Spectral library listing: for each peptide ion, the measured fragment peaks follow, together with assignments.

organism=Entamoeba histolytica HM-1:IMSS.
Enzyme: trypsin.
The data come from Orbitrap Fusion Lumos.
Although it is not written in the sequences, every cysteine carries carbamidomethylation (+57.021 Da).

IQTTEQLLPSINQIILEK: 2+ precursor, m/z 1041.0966
169.13; 8
175.12; 11
183.15; 5
185.09; 6
199.18; 6
215.14; 6
225.12; 7 = b2-NH3
227.10; 6
227.18; 7
242.15; 23 = b2
243.13; 7
244.21; 34
249.16; 15
277.15; 17
300.20; 13
317.22; 9
343.20; 8 = b3
356.19; 8 = int INQ
359.16; 7 = int TEQ
389.24; 7 = y3
424.22; 6
430.30; 7
436.26; 19
460.20; 8 = int QTTE
464.25; 31
469.28; 6 = int INQI
502.32; 9 = y4
540.28; 10 = int PSINQ
555.28; 8 = b5-H2O
573.29; 11 = b5
578.38; 6
611.32; 23
612.32; 34
618.32; 6
636.33; 6
653.36; 18 = int PSINQI
683.34; 5 = b6-H2O
684.33; 6 = b6-NH3
686.37; 6
701.35; 8 = b6
719.38; 6
724.40; 6
725.41; 16
766.45; 17
796.42; 9 = b7-H2O
814.43; 11 = b7
857.51; 8 = y7
864.45; 6
865.46; 6
879.53; 9
1008.57; 6
1036.51; 5
1037.51; 10
1137.54; 11
1138.55; 13
1154.68; 100 = y10
1266.59; 6
1267.59; 12
1267.76; 29 = y11
1380.84; 12 = y12
1396.64; 8
1509.68; 5
1510.68; 14
1657.76; 10
Posterior probability: 99%

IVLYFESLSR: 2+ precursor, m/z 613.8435
129.10; 7
136.08; 28 = imm Y
143.12; 2
145.06; 3
147.11; 3
173.13; 3 = int SL-CO
175.12; 12 = y1
177.10; 2
183.15; 8
185.16; 82 = a2
201.12; 3 = int SL
211.14; 4
213.16; 68 = b2
215.14; 3
228.13; 2
235.12; 2
244.21; 9
245.12; 3 = y2-NH3
249.16; 17 = int LY-CO
262.15; 3 = y2
265.12; 2
274.12; 2
277.12; 2 = int FE
277.15; 8 = int LY
281.22; 2
283.14; 3 = int YF-CO
292.13; 2
293.11; 2
300.20; 4
305.20; 2
311.14; 3 = int YF
326.24; 11 = b3
353.72; 4
375.24; 3 = y3
376.22; 2 = int VLY
406.70; 2
424.22; 2 = int LYF
436.20; 4
462.27; 16 = y4
472.32; 3
549.28; 4
555.83; 2
573.30; 2 = y5-H2O
591.31; 18 = y5
609.38; 2
706.43; 20
720.37; 2 = y6-H2O
721.35; 2 = y6-NH3
723.30; 2
738.38; 63 = y6
741.31; 3
819.52; 2
822.37; 3
840.38; 4
849.41; 2
861.48; 3
883.43; 2 = y7-H2O
901.44; 67 = y7
906.55; 5
996.51; 3 = y8-H2O
1014.52; 100 = y8
1110.64; 4
1113.59; 11 = y9
1239.69; 2
Posterior probability: 99%

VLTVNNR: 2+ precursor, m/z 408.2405
86.10; 100 = imm L/I
87.06; 13 = imm N
88.04; 4
101.07; 4
102.06; 10
110.07; 6
112.09; 5 = imm R-NH3
114.10; 5
120.08; 28
129.10; 31
130.09; 12
132.08; 14
136.08; 28
147.11; 22
154.05; 3
159.08; 4
171.08; 4
173.13; 8 = int TV-CO
175.12; 19 = y1
180.10; 5
181.06; 3
185.16; 60 = a2
185.17; 4
189.09; 5
201.12; 6 = int TV
213.09; 3
213.16; 14 = b2
215.14; 5 = int LT
219.15; 6
221.14; 4
226.08; 4
229.00; 6
229.12; 4
244.21; 26
246.16; 5
260.20; 4
267.12; 7
271.03; 7
300.20; 16
312.16; 7
315.01; 3
326.22; 9
343.23; 4
344.24; 5
349.70; 4 = y6-H2O²⁺
377.20; 3
386.18; 6 = y3-NH3
390.18; 6
399.24; 6 = precursor-H2O²⁺
403.20; 14 = y3
502.27; 15 = y4
507.30; 3
522.27; 10
559.30; 5
571.34; 5
572.35; 9
586.30; 3 = y5-NH3
591.23; 5
603.32; 98 = y5
613.31; 6
698.39; 4 = y6-H2O
703.36; 7
716.40; 15 = y6
751.40; 3
Posterior probability: 99%

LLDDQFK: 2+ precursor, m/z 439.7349
101.07; 21 = imm Q
102.05; 11
110.07; 9
120.08; 100 = imm F
129.07; 7
129.10; 34 = y1-H2O
130.09; 22 = y1-NH3
136.08; 15
141.10; 5
147.11; 41 = y1
155.12; 7
159.09; 8
167.08; 13
173.13; 97
175.12; 10
183.11; 6
195.08; 19
196.06; 5
197.13; 15
199.18; 45 = a2
200.14; 37
201.12; 23
204.13; 6
213.09; 5
215.14; 12
216.10; 10
224.14; 5
225.10; 7
227.18; 7 = b2
228.13; 20
233.16; 39
244.21; 15
259.07; 14
260.20; 10
261.16; 9
291.17; 16
294.18; 18 = y2
300.20; 10
329.18; 6
341.22; 10
359.12; 15 = int DDQ
404.25; 5
405.21; 5 = y3-NH3
422.24; 5 = y3
431.24; 5
487.32; 7
488.33; 9
500.28; 10
518.27; 8
536.29; 8
537.27; 9 = y4
564.28; 12
600.41; 6
601.41; 12
613.37; 49
619.34; 47
649.37; 6
650.37; 14
652.29; 43 = y5
677.36; 41
704.37; 6
714.42; 5
732.42; 12
765.38; 32 = y6
Posterior probability: 99%

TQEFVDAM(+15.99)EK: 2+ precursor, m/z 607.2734
129.10; 67 = y1-H2O
130.09; 14 = y1-NH3
136.08; 100
147.11; 29 = y1
149.04; 17
167.06; 15
173.13; 8
175.12; 7
181.10; 8
195.08; 50
201.09; 7
202.12; 8 = a2
204.13; 8
212.10; 15 = b2-H2O
213.09; 10 = b2-NH3
216.10; 24
217.08; 21
221.08; 34
225.04; 37
230.11; 89 = b2
234.11; 13
239.09; 49
244.21; 35
258.11; 7
258.15; 7 = y2-H2O
270.19; 7
276.16; 9 = y2
292.13; 12
295.10; 9
299.06; 18
300.20; 18
340.20; 11
341.15; 8 = b3-H2O
355.07; 9
359.03; 8
359.16; 26 = b3
359.19; 7 = y3-CH4SO
423.19; 17 = y3
430.23; 10 = y4-CH4SO
494.23; 32 = y4
543.35; 16
545.25; 20 = y5-CH4SO
547.74; 8 = y9-H2O²⁺
570.96; 6
609.25; 34 = y5
644.32; 22 = y6-CH4SO
685.31; 9
703.33; 14
708.33; 31 = y6
791.39; 32 = y7-CH4SO
798.40; 10
816.41; 21
827.42; 13
855.39; 37 = y7
902.43; 12
912.52; 7
920.43; 58 = y8-CH4SO
940.51; 19
966.43; 7 = y8-H2O
979.48; 7
984.43; 57 = y8
1031.47; 8
1068.60; 8
1095.46; 8 = y9-NH3
Posterior probability: 99%